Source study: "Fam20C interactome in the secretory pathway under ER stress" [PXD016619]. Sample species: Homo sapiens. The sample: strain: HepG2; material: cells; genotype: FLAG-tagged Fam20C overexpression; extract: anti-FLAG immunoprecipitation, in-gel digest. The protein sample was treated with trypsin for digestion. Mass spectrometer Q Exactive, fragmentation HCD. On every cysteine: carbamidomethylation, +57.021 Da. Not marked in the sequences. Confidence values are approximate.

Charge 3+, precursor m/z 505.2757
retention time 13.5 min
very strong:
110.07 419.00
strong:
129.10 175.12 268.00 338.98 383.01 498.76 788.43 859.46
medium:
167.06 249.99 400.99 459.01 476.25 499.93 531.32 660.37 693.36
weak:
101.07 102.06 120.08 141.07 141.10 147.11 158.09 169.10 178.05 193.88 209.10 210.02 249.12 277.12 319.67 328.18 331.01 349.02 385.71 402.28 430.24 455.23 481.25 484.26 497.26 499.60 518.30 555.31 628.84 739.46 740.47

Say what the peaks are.
175.12 y1 +R, 402.28 y3 +VK, 531.32 y4 +E, 660.37 y5 +E, 788.43 y6 +Q, 859.46 y7 +A, 430.24 y7(2+), 498.76 y8(2+) +H, 555.31 y9(2+) +L, 628.84 y10(2+) +F, 693.36 y11(2+) +E, 518.30 b4, 328.18 b5(2+) +H, 158.09 y1-NH3, 385.71 y6-H2O(2+), 319.67 b5-NH3(2+), 499.60 precursor-NH3(3+), 209.10 HA internal, 249.12 EF-CO internal, 277.12 EF internal, 101.07 imm Q, 102.06 imm E, 110.07 imm H, 120.08 imm F

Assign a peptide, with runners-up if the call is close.
KEFLHAQEEVKR
Certainty: almost certain, 99%
Also possible: none

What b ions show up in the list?
b4 and b5.